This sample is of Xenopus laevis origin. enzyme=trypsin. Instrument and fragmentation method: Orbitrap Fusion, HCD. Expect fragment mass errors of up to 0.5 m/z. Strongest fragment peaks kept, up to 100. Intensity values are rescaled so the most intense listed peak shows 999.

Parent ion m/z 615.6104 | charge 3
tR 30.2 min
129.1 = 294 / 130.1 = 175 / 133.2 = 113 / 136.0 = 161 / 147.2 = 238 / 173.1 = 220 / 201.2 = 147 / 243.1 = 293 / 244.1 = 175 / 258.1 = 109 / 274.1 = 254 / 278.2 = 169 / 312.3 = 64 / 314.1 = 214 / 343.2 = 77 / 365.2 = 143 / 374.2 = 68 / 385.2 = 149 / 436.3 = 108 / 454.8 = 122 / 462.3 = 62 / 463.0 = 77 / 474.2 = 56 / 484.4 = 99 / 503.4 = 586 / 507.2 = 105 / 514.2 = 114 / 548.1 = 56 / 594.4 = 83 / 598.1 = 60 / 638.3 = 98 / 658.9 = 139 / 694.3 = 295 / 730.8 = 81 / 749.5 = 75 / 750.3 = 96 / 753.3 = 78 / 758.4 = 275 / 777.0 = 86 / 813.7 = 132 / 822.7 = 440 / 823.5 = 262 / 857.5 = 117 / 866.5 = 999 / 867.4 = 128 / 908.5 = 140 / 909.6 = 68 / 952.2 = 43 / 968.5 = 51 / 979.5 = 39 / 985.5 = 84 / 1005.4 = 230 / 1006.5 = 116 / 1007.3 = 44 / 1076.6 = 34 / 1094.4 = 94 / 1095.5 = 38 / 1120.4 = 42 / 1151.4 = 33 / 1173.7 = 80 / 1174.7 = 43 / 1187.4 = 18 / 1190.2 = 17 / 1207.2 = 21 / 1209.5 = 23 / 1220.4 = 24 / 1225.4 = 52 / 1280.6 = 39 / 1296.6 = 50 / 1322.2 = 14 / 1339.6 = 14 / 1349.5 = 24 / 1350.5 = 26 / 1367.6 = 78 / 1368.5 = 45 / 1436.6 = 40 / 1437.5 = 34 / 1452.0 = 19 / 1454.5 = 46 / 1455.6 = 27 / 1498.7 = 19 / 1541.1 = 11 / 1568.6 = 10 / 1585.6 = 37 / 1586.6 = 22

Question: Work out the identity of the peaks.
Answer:
ion	m/z
y1+ +K	147.2
y2+ +M	278.2
y3+ +S	365.2
y4+ +A	436.3
y5+ +A	507.2
y6+ +M	638.3
y7+ +D	753.3
y10+ +RYD	1187.4
y10++	594.4
y11++ +E	658.9
y12++ +A	694.3
y13++ +Q	758.4
y14++ +E	822.7
y15++ +S	866.5
b2+ +LS	201.2
y1-H2O+	129.1
y13-H2O++	749.5
y15-H2O++	857.5
b3-H2O+	312.3
a2+	173.1
immonium Y	136.0

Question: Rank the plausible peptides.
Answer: LSEQAERYDDMAASMK
Match confidence: 99%
Other candidates: n/a

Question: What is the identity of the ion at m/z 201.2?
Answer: That's b2+ at m/z 201.2, in other words the first 2 residues (LS), charge 1+.

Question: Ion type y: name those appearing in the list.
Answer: y1, y2, y3, y4, y5, y6, y7, y10, y11, y12, y13, y14 and y15.